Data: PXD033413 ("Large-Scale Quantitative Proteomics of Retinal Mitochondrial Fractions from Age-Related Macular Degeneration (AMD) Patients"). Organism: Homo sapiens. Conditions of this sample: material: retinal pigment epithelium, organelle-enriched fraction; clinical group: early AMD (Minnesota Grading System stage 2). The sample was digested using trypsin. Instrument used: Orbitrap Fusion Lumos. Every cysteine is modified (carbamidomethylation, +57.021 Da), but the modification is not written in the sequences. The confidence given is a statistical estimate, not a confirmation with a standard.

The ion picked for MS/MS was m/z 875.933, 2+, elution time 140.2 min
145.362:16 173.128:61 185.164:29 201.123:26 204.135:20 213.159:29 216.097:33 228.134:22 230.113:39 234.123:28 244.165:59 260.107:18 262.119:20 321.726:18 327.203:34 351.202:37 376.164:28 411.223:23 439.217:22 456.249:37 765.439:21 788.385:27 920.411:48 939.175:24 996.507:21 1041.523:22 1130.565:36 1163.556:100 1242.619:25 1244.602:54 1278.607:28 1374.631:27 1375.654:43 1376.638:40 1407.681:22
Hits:
#1 VLNFNPFMAFNPDPK [probable]
Formula: C83H119N19O21S
Protein match: Carnitine O-palmitoyltransferase 2, mitochondrial (CPT2, P23786)
Position in protein: 128-142
Precursor neutral mass: 1749.851 Da
Specificity: one end was not made by the enzyme
Order not fixed by the main ion series: V1-L2, F4-N5, P6-M8, A9-N11, P12-D13, P14-K15
Peaks accounted for: 244.165 y(2), 456.249 y(4), 788.385 y(7), 1163.556 y(10), 213.159 b(2), 327.203 b(3), 439.217 y(4)-NH3, 1278.607 b(11)-NH3, 1375.654 b(12)-NH3, 185.164 a(2), 376.164 int(NFN)